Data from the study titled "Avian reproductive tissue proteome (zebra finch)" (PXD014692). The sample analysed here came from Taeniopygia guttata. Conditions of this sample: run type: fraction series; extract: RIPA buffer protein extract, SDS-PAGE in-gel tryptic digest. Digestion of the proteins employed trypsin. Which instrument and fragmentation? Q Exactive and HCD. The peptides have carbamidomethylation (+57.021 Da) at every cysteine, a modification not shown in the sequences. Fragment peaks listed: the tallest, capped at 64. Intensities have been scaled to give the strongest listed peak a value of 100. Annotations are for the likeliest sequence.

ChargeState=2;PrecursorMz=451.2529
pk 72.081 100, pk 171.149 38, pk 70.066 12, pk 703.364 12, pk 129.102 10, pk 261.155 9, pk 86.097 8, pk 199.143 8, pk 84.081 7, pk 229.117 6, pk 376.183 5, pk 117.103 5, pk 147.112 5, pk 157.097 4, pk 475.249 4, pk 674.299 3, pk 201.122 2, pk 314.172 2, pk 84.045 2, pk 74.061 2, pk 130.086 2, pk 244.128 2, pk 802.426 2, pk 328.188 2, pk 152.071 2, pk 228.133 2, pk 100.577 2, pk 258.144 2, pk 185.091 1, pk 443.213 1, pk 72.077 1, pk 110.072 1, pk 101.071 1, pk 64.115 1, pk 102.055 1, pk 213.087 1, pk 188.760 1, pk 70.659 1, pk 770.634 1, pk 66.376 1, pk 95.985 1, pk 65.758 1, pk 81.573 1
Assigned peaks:
imm(V): 72.081
a2: 171.149
y6: 703.364
y1-H2O: 129.102
y2: 261.155
imm(L/I): 86.097
b2: 199.143
imm(K-NH3): 84.081
int(DI): 229.117
y3: 376.183
y1: 147.112
y4: 475.249
int(DI-CO): 201.122
b3: 314.172
y1-NH3: 130.086
y2-NH3: 244.128
y7: 802.426
int(VDI): 328.188
int(DIVD): 443.213
Peptide: VVDIVDNK, high, 99%
Mods: none
Elemental formula: C39H68N10O14
Precursor mass error: -0.4 ppm
Matched intensity: 81%
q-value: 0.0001
Protein match: Acid ceramidase (ASAH1, H0Z9P7)
Location: 107-114
Protein's organism: Taeniopygia guttata
Precursor neutral mass: 900.491 Da
Stretches of unproven order: none